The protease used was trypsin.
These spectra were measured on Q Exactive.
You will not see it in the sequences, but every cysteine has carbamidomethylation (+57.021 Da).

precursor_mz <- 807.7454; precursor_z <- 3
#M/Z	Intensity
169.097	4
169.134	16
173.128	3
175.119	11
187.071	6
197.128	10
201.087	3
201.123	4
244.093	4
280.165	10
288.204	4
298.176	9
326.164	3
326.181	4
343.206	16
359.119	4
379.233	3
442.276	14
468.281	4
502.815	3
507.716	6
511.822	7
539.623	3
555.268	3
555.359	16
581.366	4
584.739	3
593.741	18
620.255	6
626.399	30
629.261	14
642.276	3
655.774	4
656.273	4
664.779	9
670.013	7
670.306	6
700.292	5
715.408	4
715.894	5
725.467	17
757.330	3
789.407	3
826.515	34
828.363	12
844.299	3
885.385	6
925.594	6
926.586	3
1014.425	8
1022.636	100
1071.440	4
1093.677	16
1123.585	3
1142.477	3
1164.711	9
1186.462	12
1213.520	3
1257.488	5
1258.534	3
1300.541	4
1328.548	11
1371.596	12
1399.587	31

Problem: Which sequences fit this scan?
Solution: WRPDDSAGEGDAAAPVTVALVPAR
Probability: 99%

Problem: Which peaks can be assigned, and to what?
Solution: internal AP at 169.10 | internal PV-28 at 169.13 | internal VT-28 at 173.13 | y1 at 175.12 | internal GE at 187.07 | internal PV at 197.13 | internal VT at 201.12 | internal GEG at 244.09 | internal PVT-18 at 280.17 | internal PVT at 298.18 | b2-17 at 326.16 | y3-17 at 326.18 | y3 at 343.21 | internal GEGD at 359.12 | y4 at 442.28 | internal PVTVA at 468.28 | y10-18^2+ at 502.82 | b9^2+ at 507.72 | y10^2+ at 511.82 | b4 at 555.27 | y5 at 555.36 | internal PVTVAL at 581.37 | b11-18^2+ at 584.74 | b11^2+ at 593.74 | b12-18^2+ at 620.26 | y6 at 626.40 | b12^2+ at 629.26 | b13-18^2+ at 655.77 | b13-17^2+ at 656.27 | b13^2+ at 664.78 | b14^2+ at 700.29 | y7 at 725.47 | b6 at 757.33 | y8 at 826.52 | b7 at 828.36 | b8 at 885.39 | b9 at 1014.43 | y10 at 1022.64 | b10 at 1071.44 | y11 at 1093.68 | y12 at 1164.71 | b13 at 1328.55 | a14 at 1371.60 | b14 at 1399.59

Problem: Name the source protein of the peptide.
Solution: Beta sliding clamp (dnaN, Q0RUQ2), residues 204 to 227.

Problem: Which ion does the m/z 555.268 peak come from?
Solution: The peak at m/z 555.268 is the ion b4, which here means the first 4 residues (WRPD), charge 1+.

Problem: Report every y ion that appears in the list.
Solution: y1, y3, y4, y5, y6, y7, y8, y10, y11 and y12.

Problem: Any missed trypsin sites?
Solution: Missed sites: 0.